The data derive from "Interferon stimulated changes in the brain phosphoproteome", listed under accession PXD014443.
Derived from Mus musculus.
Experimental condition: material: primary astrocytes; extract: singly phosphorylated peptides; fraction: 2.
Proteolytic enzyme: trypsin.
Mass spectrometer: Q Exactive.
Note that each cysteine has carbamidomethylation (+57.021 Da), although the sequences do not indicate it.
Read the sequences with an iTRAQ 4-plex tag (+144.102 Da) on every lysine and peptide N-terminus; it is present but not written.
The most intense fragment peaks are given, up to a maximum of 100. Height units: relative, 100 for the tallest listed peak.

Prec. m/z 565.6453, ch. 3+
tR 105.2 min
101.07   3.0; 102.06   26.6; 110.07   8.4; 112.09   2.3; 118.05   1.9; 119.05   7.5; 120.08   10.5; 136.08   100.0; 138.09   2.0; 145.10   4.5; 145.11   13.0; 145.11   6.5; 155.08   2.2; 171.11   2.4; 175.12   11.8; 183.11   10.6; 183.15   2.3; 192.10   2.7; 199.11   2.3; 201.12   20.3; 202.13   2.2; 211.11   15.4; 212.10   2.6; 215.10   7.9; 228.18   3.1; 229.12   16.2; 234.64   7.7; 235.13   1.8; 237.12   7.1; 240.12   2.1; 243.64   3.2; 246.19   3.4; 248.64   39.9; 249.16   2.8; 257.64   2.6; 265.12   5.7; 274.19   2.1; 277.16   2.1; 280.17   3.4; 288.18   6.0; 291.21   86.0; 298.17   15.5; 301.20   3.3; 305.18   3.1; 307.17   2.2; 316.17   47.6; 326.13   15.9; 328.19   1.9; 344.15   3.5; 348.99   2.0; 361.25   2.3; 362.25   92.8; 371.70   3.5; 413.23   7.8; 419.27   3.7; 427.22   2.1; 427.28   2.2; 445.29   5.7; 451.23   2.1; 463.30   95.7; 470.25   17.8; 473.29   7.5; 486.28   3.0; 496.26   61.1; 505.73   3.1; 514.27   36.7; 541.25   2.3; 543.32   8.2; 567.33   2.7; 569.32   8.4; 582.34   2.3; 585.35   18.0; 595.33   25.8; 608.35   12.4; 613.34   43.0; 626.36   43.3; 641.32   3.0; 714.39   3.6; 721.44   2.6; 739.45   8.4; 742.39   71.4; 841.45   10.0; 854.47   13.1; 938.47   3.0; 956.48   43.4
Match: GNPTVEVDLYTAK, probability 0.99
Calculated mass: 1693.9130 Da
Error: +0.6 ppm
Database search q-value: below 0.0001
Measured neutral mass: 1693.914 Da
Order not shown by the fragments: none
Peaks accounted for: 102.06 imm E | 136.08 imm Y | 145.11 intact tag | 171.11 internal PT-CO | 183.11 internal TV-H2O | 199.11 internal PT | 201.12 internal TV | 202.13 b1 | 211.11 internal VE-H2O | 212.10 internal NP | 215.10 internal VD | 229.12 internal VE | 237.12 internal YT-CO | 249.16 internal LY-CO | 265.12 internal YT | 274.19 y1-NH3 | 277.16 internal LY | 288.18 a2 | 291.21 y1 | 316.17 b2 | 326.13 internal EVD-H2O | 328.19 internal VEV | 344.15 internal EVD | 362.25 y2 | 413.23 b3 | 427.22 internal PTVE | 445.29 y3-H2O | 463.30 y3 | 486.28 a4 | 496.26 b4-H2O | 514.27 b4 | 585.35 a5 | 595.33 b5-H2O | 608.35 y4-H2O | 613.34 b5 | 626.36 y4 | 641.32 internal PTVEVD | 714.39 a6 | 721.44 y5-H2O | 739.45 y5 | 742.39 b6 | 841.45 b7 | 854.47 y6 | 938.47 b8-H2O | 956.48 b8